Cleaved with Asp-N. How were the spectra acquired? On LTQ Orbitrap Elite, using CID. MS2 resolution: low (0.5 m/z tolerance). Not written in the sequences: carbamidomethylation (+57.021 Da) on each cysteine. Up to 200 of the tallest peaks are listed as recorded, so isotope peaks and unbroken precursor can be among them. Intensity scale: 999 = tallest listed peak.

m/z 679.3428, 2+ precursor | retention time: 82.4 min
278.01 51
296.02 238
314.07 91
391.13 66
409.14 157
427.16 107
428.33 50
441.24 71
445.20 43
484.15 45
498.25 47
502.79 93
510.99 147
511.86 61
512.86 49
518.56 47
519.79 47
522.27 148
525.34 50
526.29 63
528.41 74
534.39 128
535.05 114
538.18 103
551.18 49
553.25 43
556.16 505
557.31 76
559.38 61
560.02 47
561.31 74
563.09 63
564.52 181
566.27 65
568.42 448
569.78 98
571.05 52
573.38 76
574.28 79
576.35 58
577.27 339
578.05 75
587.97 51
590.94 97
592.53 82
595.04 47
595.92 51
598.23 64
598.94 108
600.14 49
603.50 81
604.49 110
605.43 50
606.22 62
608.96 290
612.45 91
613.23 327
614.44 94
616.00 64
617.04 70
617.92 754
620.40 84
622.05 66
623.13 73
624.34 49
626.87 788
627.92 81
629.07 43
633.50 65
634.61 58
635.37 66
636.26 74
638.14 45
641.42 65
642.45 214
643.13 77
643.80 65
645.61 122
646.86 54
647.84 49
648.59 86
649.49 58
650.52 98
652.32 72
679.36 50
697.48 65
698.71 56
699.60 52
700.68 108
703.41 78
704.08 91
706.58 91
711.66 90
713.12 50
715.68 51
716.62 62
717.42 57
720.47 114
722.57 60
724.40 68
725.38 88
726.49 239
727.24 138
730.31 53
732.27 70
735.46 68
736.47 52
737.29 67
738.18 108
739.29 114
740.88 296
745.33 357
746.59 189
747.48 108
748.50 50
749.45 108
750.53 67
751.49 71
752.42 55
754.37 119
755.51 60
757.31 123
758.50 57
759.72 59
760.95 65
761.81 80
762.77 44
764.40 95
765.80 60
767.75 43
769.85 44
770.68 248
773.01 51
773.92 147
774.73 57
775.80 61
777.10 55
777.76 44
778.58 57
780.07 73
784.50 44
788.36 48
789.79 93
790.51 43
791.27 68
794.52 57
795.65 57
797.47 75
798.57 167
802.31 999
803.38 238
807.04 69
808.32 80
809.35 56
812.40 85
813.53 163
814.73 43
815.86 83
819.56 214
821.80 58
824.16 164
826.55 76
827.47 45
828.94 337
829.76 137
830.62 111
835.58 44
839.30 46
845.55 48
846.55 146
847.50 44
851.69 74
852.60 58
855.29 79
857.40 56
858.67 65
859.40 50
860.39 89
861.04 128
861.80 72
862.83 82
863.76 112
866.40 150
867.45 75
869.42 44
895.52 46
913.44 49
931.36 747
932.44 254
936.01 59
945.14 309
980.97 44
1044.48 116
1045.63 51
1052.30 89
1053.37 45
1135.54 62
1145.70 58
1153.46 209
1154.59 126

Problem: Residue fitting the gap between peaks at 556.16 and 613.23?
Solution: The two peaks differ by 57.07; this matches glycine (G), residue mass 57.02.

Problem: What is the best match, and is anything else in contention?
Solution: DPTLEGPRWTVS
ID confidence: near certain
Close rivals: none close

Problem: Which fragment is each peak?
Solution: [(296.02, "b3-18"), (314.07, "b3"), (409.14, "b4-18"), (427.16, "b4"), (538.18, "b5-18"), (556.16, "b5"), (557.31, "b5 iso1"), (577.27, "b10^2"), (613.23, "b6"), (626.87, "b11^2"), (745.33, "y6"), (802.31, "y7"), (803.38, "y7 iso1"), (866.40, "b8"), (867.45, "b8 iso1"), (931.36, "y8"), (932.44, "y8 iso1"), (1044.48, "y9"), (1045.63, "y9 iso1"), (1153.46, "b10"), (1154.59, "b10 iso1")]